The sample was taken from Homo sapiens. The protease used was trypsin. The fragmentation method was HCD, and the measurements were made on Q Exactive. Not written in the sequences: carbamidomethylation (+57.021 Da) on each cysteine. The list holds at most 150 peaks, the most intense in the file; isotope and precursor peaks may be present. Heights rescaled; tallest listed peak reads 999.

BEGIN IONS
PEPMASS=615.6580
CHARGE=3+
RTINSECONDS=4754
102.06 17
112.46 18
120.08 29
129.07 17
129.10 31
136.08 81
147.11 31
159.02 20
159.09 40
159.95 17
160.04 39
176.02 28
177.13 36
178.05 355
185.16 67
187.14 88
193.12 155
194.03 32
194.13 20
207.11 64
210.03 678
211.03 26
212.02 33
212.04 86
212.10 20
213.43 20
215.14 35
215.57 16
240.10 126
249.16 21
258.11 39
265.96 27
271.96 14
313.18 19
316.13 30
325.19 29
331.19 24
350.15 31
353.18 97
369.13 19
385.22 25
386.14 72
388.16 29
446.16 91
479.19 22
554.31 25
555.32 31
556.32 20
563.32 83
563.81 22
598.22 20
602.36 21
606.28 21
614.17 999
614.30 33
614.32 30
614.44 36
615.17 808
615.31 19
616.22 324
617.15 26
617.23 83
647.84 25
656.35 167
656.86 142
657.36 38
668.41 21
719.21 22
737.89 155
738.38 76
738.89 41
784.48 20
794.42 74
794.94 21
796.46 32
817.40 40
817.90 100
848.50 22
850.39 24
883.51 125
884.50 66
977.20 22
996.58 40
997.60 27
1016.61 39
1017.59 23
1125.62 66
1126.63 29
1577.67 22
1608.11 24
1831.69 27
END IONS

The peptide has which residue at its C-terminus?
Lysine (K)

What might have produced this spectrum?
* EQLYWELSQLTHGIK [0.99]

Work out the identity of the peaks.
147.11,y1+ +K
555.32,y5+
668.41,y6+ +L
796.46,y7+ +Q
883.51,y8+ +S
996.58,y9+ +L
1125.62,y10+ +E
563.32,y10++
656.35,y11++ +W
737.89,y12++ +Y
794.42,y13++ +L
258.11,b2+ +EQ
129.10,y1-H2O+
554.31,y10-H2O++
647.84,y11-NH3++
240.10,b2-H2O+
353.18,b3-H2O+
102.06,a1+
479.19,internal YWE
136.08,imm. Y
159.09,imm. W
556.32,y5+ 13C
563.81,y10++ 13C
656.86,y11++ 13C
657.36,y11++ 13C2
1126.63,y10+ 13C

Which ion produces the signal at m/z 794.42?
Peak m/z 794.42 -> y13++: the last 13 residues (LYWELSQLTHGIK), charge 2+.

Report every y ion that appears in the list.
y1, y5, y6, y7, y8, y9, y10, y11, y12 and y13.